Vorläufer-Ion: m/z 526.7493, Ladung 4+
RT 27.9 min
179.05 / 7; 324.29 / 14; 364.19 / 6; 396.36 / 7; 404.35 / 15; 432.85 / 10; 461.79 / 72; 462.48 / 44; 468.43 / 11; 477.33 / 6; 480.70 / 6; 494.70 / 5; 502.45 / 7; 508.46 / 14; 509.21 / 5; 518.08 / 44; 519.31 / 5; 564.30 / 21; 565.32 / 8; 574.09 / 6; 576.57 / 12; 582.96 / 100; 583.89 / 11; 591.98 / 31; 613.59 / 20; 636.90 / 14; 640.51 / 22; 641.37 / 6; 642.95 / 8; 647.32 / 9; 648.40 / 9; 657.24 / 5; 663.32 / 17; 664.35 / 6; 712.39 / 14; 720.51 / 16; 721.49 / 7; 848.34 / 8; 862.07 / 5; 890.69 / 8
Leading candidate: EHRLEC(+57.02)GANDMKVSLGKC(+57.02)
P(correct): 0.99
Other candidates: none
PTMs: carbamidomethylation on C6 and carbamidomethylation on C18; Calculated mass: 2102.9660 Da; Mass error: +1.0 ppm; Explained intensity: 61%; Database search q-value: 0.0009; Source protein: Uromodulin (UMOD, P07911); Taxon: Homo sapiens; Precursor neutral mass: 2102.968 Da; Peptide ends: one end was not made by the enzyme
Interpreted peaks: 179.05 y1, 364.19 y3, 396.36 y7++, 461.79 y8++, 480.70 y13+++, 564.30 y5, 565.32 y5 M+1, 576.57 y10++, 582.96 b10-H2O++, 591.98 b10++, 613.59 y16+++, 640.51 y12++, 647.32 b5-H2O, 648.40 b11-H2O++ or b5-NH3, 657.24 b11++, 663.32 y6, 664.35 y6 M+1, 712.39 b12-H2O++, 720.51 y13++, 862.07 b15-H2O++

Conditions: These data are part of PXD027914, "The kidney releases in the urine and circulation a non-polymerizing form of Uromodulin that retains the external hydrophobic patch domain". The sample was sourced from Homo sapiens. The sample: method: Orbitrap Fusion Lumos, chymotrypsin digest, CID. Peptides were produced with chymotrypsin as the protease. Peptides were fragmented with CID. The fragment scans are low resolution (about ±0.5 m/z).